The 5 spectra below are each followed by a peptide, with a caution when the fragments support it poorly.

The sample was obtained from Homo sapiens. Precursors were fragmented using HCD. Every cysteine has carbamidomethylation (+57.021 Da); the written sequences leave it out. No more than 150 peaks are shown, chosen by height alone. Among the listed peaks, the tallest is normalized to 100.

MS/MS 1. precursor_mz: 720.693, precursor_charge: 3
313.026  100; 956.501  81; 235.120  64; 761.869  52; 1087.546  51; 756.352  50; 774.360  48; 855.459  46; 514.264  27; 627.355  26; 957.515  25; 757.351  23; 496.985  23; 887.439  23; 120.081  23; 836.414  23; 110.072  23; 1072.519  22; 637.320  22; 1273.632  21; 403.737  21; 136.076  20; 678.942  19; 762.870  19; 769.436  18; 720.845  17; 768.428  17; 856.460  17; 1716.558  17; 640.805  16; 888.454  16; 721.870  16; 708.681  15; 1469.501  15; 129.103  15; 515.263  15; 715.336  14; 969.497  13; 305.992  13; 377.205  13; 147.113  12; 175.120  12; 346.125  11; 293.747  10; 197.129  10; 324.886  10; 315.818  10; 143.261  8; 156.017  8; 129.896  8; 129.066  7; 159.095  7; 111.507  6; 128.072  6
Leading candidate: HPGFFTSIGQMTDLIHTEK with an M+1 precursor [fairly confident]
PTMs: none; Chemical formula: C97H147N25O29S; Backbone bonds with an ion: 10 of 18; Species: Homo sapiens
Fragment annotation: 956.501 -> y_8 | 235.120 -> b_2 | 1087.546 -> y_9 | 756.352 -> b_7-H2O | 774.360 -> b_7 | 855.459 -> y_7 | 514.264 -> y_4 | 627.355 -> y_5 | 757.351 -> b_7-H2O isotope | 887.439 -> b_8 | 120.081 -> imm(F) | 110.072 -> imm(H) | 1072.519 -> b_10 | 856.460 -> y_7 isotope | 129.103 -> y_1-H2O | 515.263 -> y_4 isotope | 377.205 -> y_3 | 147.113 -> y_1

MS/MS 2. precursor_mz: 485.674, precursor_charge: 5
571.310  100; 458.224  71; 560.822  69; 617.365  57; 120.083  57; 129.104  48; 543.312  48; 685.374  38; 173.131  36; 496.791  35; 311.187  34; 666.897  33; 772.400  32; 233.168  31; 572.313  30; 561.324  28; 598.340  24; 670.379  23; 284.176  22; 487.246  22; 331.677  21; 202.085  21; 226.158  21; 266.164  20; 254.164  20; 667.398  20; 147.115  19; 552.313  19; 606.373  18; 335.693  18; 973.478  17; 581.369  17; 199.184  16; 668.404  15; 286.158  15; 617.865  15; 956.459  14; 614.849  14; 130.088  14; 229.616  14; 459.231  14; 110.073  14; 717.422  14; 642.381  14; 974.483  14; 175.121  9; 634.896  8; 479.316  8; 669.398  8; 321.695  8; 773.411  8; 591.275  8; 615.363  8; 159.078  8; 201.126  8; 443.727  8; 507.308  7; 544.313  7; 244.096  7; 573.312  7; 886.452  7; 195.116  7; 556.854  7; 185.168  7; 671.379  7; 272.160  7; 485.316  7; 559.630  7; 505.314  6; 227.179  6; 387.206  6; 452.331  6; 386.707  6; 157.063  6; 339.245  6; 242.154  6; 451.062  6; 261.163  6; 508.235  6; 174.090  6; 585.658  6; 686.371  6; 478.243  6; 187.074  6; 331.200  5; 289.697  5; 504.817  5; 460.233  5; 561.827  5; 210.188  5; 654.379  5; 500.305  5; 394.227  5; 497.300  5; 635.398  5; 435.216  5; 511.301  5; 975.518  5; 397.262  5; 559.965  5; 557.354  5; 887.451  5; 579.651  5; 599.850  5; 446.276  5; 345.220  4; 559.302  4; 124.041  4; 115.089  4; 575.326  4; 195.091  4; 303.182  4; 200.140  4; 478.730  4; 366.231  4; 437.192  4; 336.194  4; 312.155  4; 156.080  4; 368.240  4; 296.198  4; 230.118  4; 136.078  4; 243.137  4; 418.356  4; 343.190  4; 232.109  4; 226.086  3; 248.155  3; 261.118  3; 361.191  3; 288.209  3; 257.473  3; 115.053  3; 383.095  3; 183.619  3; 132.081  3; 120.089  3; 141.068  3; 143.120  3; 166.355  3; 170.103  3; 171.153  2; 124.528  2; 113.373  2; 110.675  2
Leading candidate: VRGRGITRLLESISNSSSNIHK [fairly confident]
PTMs: none; Chemical formula: C101H178N36O33; Backbone bonds with an ion: 9 of 21; Species: Homo sapiens
Fragment annotation: 120.083 -> b_2-NH3^2+ | 129.104 -> y_1-H2O | 685.374 -> y_6 | 772.400 -> y_7 | 598.340 -> y_5 | 284.176 -> y_2 | 266.164 -> y_2-H2O | 147.115 -> y_1 | 973.478 -> y_9 | 956.459 -> y_9-NH3 | 130.088 -> y_1-NH3 | 110.073 -> imm(H) | 974.483 -> y_9 isotope | 443.727 -> y_8^2+ | 886.452 -> y_8 | 386.707 -> y_7^2+ | 686.371 -> y_6 isotope | 478.243 -> y_9-H2O^2+ | 435.216 -> y_8-NH3^2+ | 511.301 -> y_4 | 397.262 -> y_3 | 887.451 -> y_8 isotope | 478.730 -> y_9-NH3^2+ | 343.190 -> y_6^2+

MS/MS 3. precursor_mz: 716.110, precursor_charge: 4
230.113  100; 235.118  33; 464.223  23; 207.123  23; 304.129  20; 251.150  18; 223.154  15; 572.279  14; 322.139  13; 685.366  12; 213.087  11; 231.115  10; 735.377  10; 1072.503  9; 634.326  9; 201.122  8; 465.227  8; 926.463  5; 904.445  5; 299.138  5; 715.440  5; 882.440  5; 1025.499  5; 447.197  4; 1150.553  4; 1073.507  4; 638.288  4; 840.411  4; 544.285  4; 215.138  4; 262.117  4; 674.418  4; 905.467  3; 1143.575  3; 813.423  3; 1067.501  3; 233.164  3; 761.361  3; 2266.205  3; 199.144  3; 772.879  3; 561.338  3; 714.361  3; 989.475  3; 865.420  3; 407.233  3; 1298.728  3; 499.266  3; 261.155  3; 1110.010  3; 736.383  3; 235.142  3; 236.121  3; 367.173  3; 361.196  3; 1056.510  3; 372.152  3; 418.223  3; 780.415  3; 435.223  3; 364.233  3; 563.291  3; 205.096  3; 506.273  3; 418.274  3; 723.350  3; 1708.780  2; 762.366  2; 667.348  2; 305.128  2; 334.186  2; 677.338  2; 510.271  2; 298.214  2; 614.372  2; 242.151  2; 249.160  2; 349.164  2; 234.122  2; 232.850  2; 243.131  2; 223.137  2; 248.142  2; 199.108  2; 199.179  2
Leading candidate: ASYIHLQGSDLRPQ(deam)FHQFTAVPHPN [leaning]; ASYIHLQGSDLRPQFHQFTAVPHPN with an M+1 precursor [doubtful]; ASYIHLQGSDLRPQFHQ(deam)FTAVPHPN [doubtful]
Species: Homo sapiens
Fragment annotation, taking the likeliest candidate: 230.113 -> y_2 | 235.118 -> internal PH | 464.223 -> y_4 | 207.123 -> internal PH-CO | 304.129 -> b_3-H2O | 251.150 -> internal IH | 223.154 -> internal IH-CO | 572.279 -> b_5 | 322.139 -> b_3 | 685.366 -> b_6 | 213.087 -> y_2-NH3 | 231.115 -> y_2 isotope | 735.377 -> y_7 | 1072.503 -> b_10 | 634.326 -> y_6 | 465.227 -> y_4 isotope | 926.463 -> b_16^2+ | 882.440 -> y_8 | 447.197 -> y_4-NH3 | 1073.507 -> b_10 isotope | 544.285 -> a_5 | 813.423 -> b_7 | 865.420 -> y_8-NH3 | 736.383 -> y_7 isotope | 236.121 -> internal PH isotope | 367.173 -> y_3 | 435.223 -> b_4 | 364.233 -> internal IHL | 563.291 -> y_5 | 667.348 -> b_6-H2O | 334.186 -> internal VPH | 242.151 -> internal LQ

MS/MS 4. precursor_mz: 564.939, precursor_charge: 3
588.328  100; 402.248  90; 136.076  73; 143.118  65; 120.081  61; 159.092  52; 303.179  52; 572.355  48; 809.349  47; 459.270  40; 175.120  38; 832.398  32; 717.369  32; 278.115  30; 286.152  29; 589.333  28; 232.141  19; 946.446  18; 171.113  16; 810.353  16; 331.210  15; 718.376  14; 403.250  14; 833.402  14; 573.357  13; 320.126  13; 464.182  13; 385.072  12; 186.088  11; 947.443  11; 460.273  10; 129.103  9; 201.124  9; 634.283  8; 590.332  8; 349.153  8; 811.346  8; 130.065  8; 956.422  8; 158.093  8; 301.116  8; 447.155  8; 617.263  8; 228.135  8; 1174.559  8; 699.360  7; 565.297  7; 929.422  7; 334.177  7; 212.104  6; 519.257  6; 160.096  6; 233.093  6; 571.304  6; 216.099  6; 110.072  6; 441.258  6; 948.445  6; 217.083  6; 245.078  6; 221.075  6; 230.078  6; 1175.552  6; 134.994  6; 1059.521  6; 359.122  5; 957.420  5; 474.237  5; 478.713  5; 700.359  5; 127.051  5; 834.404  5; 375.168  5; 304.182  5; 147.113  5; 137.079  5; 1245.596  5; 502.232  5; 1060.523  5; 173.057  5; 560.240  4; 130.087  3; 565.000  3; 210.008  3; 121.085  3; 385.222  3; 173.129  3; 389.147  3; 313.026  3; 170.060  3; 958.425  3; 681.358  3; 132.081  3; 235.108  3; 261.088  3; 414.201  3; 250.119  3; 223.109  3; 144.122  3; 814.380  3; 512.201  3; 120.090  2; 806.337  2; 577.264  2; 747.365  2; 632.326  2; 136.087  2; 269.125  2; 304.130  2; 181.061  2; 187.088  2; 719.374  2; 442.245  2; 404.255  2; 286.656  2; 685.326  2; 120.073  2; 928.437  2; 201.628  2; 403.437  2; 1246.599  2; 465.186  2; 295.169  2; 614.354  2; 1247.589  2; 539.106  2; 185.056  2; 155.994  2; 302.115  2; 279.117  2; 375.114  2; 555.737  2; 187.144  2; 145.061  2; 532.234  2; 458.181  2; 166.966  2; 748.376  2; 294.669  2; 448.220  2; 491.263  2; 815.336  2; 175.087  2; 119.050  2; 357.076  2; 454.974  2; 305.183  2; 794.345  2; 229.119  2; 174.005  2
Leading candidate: GIYNADLNDEWVQR [confident]
PTMs: none; Chemical formula: C74H109N21O25; Backbone bonds with an ion: 12 of 13; Species: Homo sapiens
Fragment annotation: 588.328 -> y_4 | 402.248 -> y_3 | 136.076 -> imm(Y) | 143.118 -> a_2 | 159.092 -> imm(W) | 303.179 -> y_2 | 175.120 -> y_1 | 832.398 -> y_6 | 717.369 -> y_5 | 278.115 -> internal YN | 286.152 -> y_2-NH3 | 589.333 -> y_4 isotope | 946.446 -> y_7 | 171.113 -> b_2 | 718.376 -> y_5 isotope | 403.250 -> y_3 isotope | 833.402 -> y_6 isotope | 464.182 -> internal YNAD | 186.088 -> internal NA | 947.443 -> y_7 isotope | 201.124 -> internal DL-CO | 634.283 -> b_6 | 590.332 -> y_4 2nd isotope | 349.153 -> internal YNA | 158.093 -> y_1-NH3 | 301.116 -> internal NAD | 617.263 -> b_6-NH3 | 228.135 -> internal LN | 1174.559 -> y_9 | 699.360 -> y_5-H2O | 929.422 -> y_7-NH3 | 334.177 -> b_3 | 519.257 -> b_5 | 160.096 -> imm(W) isotope | 571.304 -> y_4-NH3 | 948.445 -> y_7 2nd isotope | 217.083 -> internal DE-CO | 245.078 -> internal DE | 230.078 -> internal ND | 1175.552 -> y_9 isotope | 1059.521 -> y_8 | 359.122 -> internal NDE | 700.359 -> y_5-H2O isotope | 834.404 -> y_6 2nd isotope | 304.182 -> y_2 isotope | 137.079 -> imm(Y) isotope | 1245.596 -> y_10 | 502.232 -> b_5-NH3 | 1060.523 -> y_8 isotope | 385.222 -> y_3-NH3 | 414.201 -> internal NADL | 250.119 -> internal YN-CO | 144.122 -> a_2 isotope | 814.380 -> y_6-H2O | 747.365 -> b_7 | 719.374 -> a_7 | 404.255 -> y_3 2nd isotope | 928.437 -> y_7-H2O | 1246.599 -> y_10 isotope | 465.186 -> internal YNAD isotope | 279.117 -> internal YN isotope | 294.669 -> y_4^2+ | 448.220 -> b_4 | 491.263 -> a_5 | 305.183 -> y_2 2nd isotope | 229.119 -> internal DL

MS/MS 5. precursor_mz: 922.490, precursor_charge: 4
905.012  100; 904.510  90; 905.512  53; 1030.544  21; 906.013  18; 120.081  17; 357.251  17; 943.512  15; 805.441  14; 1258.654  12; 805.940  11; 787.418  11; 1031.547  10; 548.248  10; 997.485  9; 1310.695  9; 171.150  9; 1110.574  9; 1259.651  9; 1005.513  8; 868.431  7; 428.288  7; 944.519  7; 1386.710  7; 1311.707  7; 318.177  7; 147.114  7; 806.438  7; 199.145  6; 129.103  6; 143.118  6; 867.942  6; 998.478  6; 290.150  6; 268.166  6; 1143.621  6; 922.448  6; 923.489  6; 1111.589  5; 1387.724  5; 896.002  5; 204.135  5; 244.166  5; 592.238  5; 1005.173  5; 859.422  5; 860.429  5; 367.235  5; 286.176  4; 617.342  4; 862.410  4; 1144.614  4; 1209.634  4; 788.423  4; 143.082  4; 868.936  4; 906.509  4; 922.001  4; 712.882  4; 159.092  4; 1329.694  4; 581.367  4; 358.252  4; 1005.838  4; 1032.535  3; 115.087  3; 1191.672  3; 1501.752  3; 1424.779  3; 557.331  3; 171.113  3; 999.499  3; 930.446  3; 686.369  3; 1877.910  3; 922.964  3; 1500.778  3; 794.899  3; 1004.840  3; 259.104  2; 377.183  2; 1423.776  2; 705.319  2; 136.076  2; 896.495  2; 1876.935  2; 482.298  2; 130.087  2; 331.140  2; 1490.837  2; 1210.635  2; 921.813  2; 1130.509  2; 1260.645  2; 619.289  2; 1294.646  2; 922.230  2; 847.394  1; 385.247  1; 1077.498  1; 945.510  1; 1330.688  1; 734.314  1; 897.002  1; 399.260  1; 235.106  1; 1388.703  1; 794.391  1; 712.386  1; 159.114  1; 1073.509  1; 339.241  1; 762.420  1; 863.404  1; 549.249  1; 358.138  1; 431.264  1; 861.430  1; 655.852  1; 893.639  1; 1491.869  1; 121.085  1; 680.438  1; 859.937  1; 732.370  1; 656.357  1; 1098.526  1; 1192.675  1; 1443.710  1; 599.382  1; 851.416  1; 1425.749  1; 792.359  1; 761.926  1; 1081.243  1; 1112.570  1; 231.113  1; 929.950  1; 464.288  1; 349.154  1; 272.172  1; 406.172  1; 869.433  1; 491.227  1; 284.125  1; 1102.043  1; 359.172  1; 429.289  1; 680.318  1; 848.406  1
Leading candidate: (carb)-AKTKPREEQFNSTYRVVSVLTVLHQDWLNGK [confident]
PTMs: carbamylation on the N-terminus; Chemical formula: C164H260N48O49; Backbone bonds with an ion: 15 of 30; Species: Homo sapiens
Fragment annotation: 905.012 -> y_16^2+ isotope | 904.510 -> y_16^2+ | 905.512 -> y_16^2+ 2nd isotope | 1030.544 -> b_17-H2O^2+ | 906.013 -> y_16^2+ 3rd isotope | 120.081 -> imm(F) | 805.441 -> y_14^2+ | 1258.654 -> b_10 | 805.940 -> y_14^2+ isotope | 997.485 -> y_8 | 1310.695 -> y_11 | 171.150 -> internal VV-CO | 1110.574 -> y_9 | 1259.651 -> b_10 isotope | 1311.707 -> y_11 isotope | 318.177 -> y_3 | 147.114 -> y_1 | 806.438 -> y_14^2+ 2nd isotope | 199.145 -> internal VV | 129.103 -> y_1-H2O | 268.166 -> internal VVS-H2O | 896.002 -> y_16-NH3^2+ | 204.135 -> y_2 | 286.176 -> internal VVS | 617.342 -> y_5 | 1209.634 -> y_10 | 159.092 -> imm(W) | 1423.776 -> y_12 | 136.076 -> imm(Y) | 896.495 -> y_16-NH3^2+ isotope | 130.087 -> y_1-NH3 | 331.140 -> internal FNS-H2O | 1210.635 -> y_10 isotope | 1260.645 -> b_10 2nd isotope | 385.247 -> internal VVSV | 897.002 -> y_16-NH3^2+ 2nd isotope | 399.260 -> internal VSVL | 712.386 -> y_12^2+ | 431.264 -> y_4 | 655.852 -> y_11^2+ | 121.085 -> imm(F) isotope | 732.370 -> y_6 | 656.357 -> y_11^2+ isotope | 761.926 -> y_13^2+ | 349.154 -> internal FNS